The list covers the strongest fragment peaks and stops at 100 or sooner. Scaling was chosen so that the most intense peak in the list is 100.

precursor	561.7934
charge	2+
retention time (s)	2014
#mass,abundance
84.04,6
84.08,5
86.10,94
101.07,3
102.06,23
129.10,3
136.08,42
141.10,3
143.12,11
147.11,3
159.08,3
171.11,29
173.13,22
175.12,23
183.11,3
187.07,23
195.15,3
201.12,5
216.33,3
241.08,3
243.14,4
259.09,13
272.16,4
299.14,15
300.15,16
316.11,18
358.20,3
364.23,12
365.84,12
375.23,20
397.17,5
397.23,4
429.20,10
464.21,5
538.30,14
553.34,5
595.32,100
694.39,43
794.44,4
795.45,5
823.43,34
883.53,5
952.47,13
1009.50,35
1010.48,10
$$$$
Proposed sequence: LGEEVGYSIR 0.99
Formula: C49H79N13O17; Calculated mass: 1121.5717 Da; Explained intensity: 85%; From protein: Pre-mRNA-splicing factor ATP-dependent RNA helicase PRP43 (PRP43, P53131); Species: Saccharomyces cerevisiae; Measured neutral mass: 1121.572 Da
What each peak is: {"y5": 595.32, "imm. L/I": 86.10, "y6": 694.39, "imm. Y": 136.08, "y9": 1009.50, "y7": 823.43, "b2": 171.11, "imm. E": 102.06, "internal GE": 187.07, "y1": 175.12, "internal SI-CO": 173.13, "y3": 375.23, "internal GEE": 316.11, "b3": 300.15, "y4": 538.30, "internal EE": 259.09, "y8": 952.47, "a2": 143.12, "b4": 429.20, "imm. E-H2O": 84.04, "internal SI": 201.12, "a3": 272.16, "internal SI-H2O": 183.11, "internal GE-CO": 159.08, "internal EE-H2O": 241.08, "y3-NH3": 358.20}

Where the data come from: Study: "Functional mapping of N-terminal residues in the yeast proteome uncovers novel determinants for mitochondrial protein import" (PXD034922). The sample analysed here came from Saccharomyces cerevisiae. IgG affinity purification of protein A-tagged NAT subunits with ribosomes; overnight trypsin digestion; nanoLC C18 50 cm column, 98 min gradient; Q Exactive Plus, positive mode, Top20 data-dependent HCD. The proteins were cleaved with trypsin. For these spectra the fragmentation method was HCD.